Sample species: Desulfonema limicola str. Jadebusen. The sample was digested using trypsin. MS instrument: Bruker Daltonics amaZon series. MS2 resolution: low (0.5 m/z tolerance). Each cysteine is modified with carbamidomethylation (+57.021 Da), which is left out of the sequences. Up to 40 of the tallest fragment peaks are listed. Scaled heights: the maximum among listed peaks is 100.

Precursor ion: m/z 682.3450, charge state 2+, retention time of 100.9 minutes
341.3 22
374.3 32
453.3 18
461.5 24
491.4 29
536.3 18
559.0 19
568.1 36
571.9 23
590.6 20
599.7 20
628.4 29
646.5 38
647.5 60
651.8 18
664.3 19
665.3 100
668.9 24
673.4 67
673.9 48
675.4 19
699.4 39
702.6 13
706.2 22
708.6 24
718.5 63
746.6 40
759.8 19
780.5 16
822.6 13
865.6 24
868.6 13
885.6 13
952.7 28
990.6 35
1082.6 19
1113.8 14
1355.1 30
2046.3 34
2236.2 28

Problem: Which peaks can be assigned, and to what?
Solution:
374.3 y3
461.5 y4
590.6 y5
647.5 y6
718.5 y7
865.6 y8
952.7 y9
341.3 b3
646.5 b6
990.6 b10
628.4 b6-H2O
699.4 b7-H2O
885.6 b9-H2O
673.4 precursor-H2O^2

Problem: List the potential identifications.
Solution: NLLASFAGESQAR
Probability: 0.99

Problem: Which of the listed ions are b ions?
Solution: b3, b6 and b10.